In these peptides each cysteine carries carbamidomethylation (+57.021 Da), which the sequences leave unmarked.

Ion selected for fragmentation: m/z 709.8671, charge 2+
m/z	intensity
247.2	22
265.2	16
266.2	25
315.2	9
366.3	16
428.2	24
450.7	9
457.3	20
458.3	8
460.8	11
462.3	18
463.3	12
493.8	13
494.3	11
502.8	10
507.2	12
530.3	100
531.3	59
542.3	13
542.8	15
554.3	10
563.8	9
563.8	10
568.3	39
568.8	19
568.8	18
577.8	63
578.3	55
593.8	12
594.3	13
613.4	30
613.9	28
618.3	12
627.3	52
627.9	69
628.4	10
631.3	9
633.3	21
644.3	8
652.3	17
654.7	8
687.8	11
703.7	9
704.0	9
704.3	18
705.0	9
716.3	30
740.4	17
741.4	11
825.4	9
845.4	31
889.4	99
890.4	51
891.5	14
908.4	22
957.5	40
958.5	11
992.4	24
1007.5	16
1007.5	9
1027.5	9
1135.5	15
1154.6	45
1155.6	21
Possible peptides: {"FVSKPGGSEPPAVF": 0.98}
Elemental formula: C67H99N15O19; Protein: Hydroxyacylglutathione hydrolase, mitochondrial (HAGH, Q16775); Location: 166-179; Precursor neutral mass: 1417.720 Da; Order not shown by the fragments: F1-V2, S3-K4, P5-E9, P10-A12, V13-F14
Annotated peaks: b2 = 247.2, y2 = 265.2, b4 = 462.3, y5 = 530.3, b5-NH3 = 542.3, b12²⁺ or y12-H2O²⁺ = 577.8, b13²⁺ or y13-H2O²⁺ = 627.3, b9 = 889.4, b9 isotope = 890.4, y10 = 957.5, y10 isotope = 958.5, b12 = 1154.6

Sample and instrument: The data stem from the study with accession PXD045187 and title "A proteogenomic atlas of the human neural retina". The sample derives from Homo sapiens. Sample details: material: neural retina; clinical group: healthy (no visual impairment). Protein cleavage by chymotrypsin. The instrument was timsTOF Pro 2. Expect fragment mass errors of up to 0.5 m/z.